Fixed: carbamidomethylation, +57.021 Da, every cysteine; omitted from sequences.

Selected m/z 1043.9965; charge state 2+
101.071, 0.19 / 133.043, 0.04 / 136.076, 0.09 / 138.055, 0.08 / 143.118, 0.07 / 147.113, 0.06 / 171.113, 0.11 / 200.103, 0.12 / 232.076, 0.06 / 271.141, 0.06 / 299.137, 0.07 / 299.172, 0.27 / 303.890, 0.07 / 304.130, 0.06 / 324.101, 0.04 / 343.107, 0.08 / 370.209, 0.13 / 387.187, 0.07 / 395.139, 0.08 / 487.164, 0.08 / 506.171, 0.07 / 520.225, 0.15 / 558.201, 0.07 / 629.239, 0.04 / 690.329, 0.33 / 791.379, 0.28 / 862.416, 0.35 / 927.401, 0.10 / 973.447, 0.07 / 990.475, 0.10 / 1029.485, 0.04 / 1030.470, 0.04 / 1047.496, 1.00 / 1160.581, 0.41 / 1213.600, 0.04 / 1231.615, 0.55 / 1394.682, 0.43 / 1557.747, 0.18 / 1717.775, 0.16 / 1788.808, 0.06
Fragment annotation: 147.113 -> y1, 520.225 -> y4, 690.329 -> y6, 791.379 -> y7, 862.416 -> y8, 990.475 -> y9, 1047.496 -> y10, 1160.581 -> y11, 1231.615 -> y12, 1394.682 -> y13, 1557.747 -> y14, 1717.775 -> y15, 1788.808 -> y16, 171.113 -> b2, 299.172 -> b3, 370.209 -> b4, 927.401 -> b8, 387.187 -> y3-H2O, 973.447 -> y9-NH3, 1029.485 -> y10-H2O, 1030.470 -> y10-NH3, 1213.600 -> y12-H2O, 143.118 -> a2, 200.103 -> int AQ, 232.076 -> int AC, 271.141 -> int AQA, 324.101 -> int CY, 395.139 -> int ACY, 487.164 -> int CYY, 558.201 -> int ACYY, 101.071 -> imm(Q), 133.043 -> imm(C(cam)), 136.076 -> imm(Y)
Interpretation: VAQACYYALGQATGLDEEK
Probability: 0.99
Elemental formula: C90H139N23O32S
Theoretical neutral mass: 2085.9677 Da
Mass error: +5.1 ppm
Bonds covered: 14 of 18
Taxon: Homo sapiens
Neutral mass: 2085.978 Da

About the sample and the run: The sample was sourced from Homo sapiens. The proteins were cleaved with trypsin. Fragmentation: HCD.